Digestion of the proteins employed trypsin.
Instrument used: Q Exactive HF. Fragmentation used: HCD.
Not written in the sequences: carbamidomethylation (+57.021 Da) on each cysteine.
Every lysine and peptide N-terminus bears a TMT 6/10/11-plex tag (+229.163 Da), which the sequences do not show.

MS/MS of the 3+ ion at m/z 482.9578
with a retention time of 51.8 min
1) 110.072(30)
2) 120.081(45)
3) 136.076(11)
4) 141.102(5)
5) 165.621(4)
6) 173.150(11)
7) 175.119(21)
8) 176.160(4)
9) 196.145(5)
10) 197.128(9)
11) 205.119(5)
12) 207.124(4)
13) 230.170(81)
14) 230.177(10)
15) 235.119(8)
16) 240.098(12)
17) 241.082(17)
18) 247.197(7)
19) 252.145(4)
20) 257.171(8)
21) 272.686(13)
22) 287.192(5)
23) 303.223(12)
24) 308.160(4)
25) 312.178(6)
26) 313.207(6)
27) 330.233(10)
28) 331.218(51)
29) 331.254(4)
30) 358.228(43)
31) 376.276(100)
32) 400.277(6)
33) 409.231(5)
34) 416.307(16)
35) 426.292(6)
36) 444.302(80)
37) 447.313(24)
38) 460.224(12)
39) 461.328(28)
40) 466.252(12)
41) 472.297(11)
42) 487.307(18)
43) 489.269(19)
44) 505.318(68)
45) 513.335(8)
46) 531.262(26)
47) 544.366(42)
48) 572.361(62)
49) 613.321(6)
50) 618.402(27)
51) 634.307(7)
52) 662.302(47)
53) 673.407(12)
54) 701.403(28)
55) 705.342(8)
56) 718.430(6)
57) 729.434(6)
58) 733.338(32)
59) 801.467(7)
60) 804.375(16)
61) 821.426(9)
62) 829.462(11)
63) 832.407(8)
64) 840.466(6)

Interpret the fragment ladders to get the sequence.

The neutral mass of the precursor (m/z 482.9578, 3+) is 1445.852 Da.

Here is the y series, read from the C-terminus and starting from water plus a proton (19.018):
y1 376.276: +357.258 = K(+229.16)
y2 505.318: +129.042 = E
y3 618.402: +113.084 = L/I
Whole peptide (MH+) minus the last y ion: 828.46 = an unassigned stretch

Stepping through the b ions from the N-terminus, beginning from a proton (1.007):
b1 331.218: +330.211 = T with the terminal +229.16
b2 444.302: +113.084 = L/I
b3 572.361: +128.059 = Q
b4 701.403: +129.042 = E
b5 829.462: +128.059 = Q
From the last b ion to the whole peptide (MH+, less water): 599.39 = an unassigned stretch

With a calculated mass of 1445.850 Da, TLQEQLEK is the matched peptide. Note that the steps do not separate L from I.

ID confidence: 99%
Peaks accounted for: y1 at 376.28 | y2 at 505.32 | y3 at 618.40 | b1 at 331.22 | b2 at 444.30 | b3 at 572.36 | b4 at 701.40 | b5 at 829.46 | y2-H2O at 487.31 | y4-NH3 at 729.43 | b2-H2O at 426.29 | a1 at 303.22 | a2 at 416.31 | a3 at 544.37 | a4 at 673.41 | a5 at 801.47 | cleaved tag at 230.17
Looks chimeric with: QMLDDFGPHR, 3+, precursor 482.25. Ions: y1 at 175.12 | y2 at 312.18 | y3 at 409.23 | y4 at 466.25 | b2 at 489.27 | y5 at 613.32 | b5 at 832.41